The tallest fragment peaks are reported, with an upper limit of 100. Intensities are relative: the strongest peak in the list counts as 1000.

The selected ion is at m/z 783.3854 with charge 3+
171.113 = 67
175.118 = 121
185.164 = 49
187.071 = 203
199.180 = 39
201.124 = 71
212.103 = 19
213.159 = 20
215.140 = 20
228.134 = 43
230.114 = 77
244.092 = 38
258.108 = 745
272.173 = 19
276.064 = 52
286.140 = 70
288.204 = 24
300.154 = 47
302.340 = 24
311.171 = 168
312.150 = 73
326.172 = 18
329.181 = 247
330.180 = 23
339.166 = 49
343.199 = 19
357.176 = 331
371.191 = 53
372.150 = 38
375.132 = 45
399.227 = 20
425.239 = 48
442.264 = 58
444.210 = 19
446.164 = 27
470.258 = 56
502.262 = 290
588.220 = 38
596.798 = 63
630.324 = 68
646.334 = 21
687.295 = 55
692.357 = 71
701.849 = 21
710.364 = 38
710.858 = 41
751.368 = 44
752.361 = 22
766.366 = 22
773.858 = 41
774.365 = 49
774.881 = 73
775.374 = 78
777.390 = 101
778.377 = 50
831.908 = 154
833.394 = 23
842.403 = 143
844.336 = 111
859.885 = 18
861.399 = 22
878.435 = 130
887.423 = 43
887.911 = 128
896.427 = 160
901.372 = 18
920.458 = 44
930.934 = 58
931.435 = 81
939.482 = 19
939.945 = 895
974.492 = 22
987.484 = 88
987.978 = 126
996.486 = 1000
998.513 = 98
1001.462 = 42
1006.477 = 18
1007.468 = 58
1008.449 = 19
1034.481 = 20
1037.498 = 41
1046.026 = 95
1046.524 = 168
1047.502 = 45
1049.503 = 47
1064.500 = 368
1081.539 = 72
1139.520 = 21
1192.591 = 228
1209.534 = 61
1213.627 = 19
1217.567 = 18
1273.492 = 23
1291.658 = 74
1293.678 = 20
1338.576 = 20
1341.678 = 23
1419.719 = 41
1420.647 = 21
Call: ADAVLSENEQVKGETFQPTER
Estimated probability: 99%
Chemical formula: C99H158N28O38
Theoretical neutral mass: 2347.1292 Da
Precursor mass error: +2.2 ppm
Explained intensity: 77%
Bonds covered: 17 of 20
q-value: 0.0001
Neutral mass: 2347.134 Da
Order taken from the database: A1-D2, P18-E20
Ion assignments: y1 175.118 | y4 502.262 | y5 630.324 | y6 777.390 | y7 878.435 | y8 1007.468 | y9 1064.500 | y10 1192.591 | y10^2+ 596.798 | y11 1291.658 | y11^2+ 646.334 | y12 1419.719 | y12^2+ 710.364 | y13^2+ 774.881 | y14^2+ 831.908 | y15^2+ 896.427 | y16^2+ 939.945 | y17^2+ 996.486 | y18^2+ 1046.026 | y19^2+ 1081.539 | b2 187.071 | b3 258.108 | b4 357.176 | b5 470.258 | b13 1341.678 | y7-NH3 861.399 | y12-NH3^2+ 701.849 | y13-NH3^2+ 766.366 | y15-H2O^2+ 887.423 | y15-NH3^2+ 887.911 | y16-H2O^2+ 930.934 | y16-NH3^2+ 931.435 | y17-H2O^2+ 987.484 | y17-NH3^2+ 987.978 | y18-NH3^2+ 1037.498 | b4-H2O 339.166 | b11-NH3 1139.520 | a3 230.114 | a4 329.181 | a5 442.264 | int AV 171.113 | int VL-CO 185.164 | int LS 201.124 | int VL 213.159 | int QV 228.134 | int EN 244.092 | int DAV 286.140 | int NEQ 372.150 | int DAVL 399.227 | int LSEN 444.210 | y18^2+ isotope 1046.524

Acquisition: The digestion used trypsin.